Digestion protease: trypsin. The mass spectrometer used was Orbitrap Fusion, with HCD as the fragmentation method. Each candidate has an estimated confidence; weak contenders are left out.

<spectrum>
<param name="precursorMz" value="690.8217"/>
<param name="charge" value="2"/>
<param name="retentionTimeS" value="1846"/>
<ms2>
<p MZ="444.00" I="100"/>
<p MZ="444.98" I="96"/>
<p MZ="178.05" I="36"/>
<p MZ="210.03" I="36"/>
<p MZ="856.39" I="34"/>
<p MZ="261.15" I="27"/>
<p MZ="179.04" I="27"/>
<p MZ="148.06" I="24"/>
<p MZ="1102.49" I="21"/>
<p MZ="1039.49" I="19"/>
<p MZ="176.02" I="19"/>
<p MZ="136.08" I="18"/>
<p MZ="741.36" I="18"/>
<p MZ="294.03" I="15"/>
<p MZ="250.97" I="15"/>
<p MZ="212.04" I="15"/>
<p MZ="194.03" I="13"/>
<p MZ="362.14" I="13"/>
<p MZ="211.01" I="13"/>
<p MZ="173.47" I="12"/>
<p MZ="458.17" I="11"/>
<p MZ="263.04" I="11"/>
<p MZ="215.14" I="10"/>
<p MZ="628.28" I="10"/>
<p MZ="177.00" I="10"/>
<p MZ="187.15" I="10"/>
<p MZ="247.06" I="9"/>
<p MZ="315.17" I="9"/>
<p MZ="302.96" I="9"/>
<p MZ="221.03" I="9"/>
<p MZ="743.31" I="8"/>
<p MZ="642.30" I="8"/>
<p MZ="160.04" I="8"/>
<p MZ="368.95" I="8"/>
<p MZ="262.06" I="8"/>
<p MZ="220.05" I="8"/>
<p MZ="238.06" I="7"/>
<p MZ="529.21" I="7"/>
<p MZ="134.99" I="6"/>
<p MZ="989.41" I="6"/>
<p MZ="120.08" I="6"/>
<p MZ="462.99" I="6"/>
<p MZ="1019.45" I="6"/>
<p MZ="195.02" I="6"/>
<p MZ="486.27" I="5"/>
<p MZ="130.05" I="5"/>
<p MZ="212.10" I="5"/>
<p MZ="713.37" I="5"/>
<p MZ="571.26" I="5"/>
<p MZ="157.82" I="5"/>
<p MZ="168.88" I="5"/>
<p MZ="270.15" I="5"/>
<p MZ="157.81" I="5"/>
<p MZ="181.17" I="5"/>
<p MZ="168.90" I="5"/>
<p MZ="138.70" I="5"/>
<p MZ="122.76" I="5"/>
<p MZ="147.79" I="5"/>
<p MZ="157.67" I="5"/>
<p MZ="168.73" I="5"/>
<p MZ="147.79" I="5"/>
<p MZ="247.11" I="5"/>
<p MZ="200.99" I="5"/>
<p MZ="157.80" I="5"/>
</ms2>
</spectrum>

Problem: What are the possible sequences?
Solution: LPNMDAVDYTLE
Probability: 99%

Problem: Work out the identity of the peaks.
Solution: b8 (856.39), y2 (261.15), y1 (148.06), b10-18 (1102.49), immonium Y (136.08), b7 (741.36), b6 (642.30), b9 (1019.45), y1-18 (130.05), a7 (713.37), b5 (571.26)